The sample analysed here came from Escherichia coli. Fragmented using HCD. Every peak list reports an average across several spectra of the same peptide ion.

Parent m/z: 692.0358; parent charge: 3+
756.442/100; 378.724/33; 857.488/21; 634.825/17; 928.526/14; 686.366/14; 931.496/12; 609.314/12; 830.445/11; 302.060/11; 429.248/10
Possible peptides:
1. KPKDFDVTTNATPEQVRK, probability 0.90
Mods: none | Calculated monoisotopic mass: 2073.0855 Da | Intensity explained: 89% | Cleavages seen: 5 of 17
Peak labels:
378.724,y6²⁺
429.248,y7²⁺
609.314,b11²⁺
686.366,p-NH3³⁺
756.442,y6
830.445,b7
857.488,y7
928.526,y8
931.496,b8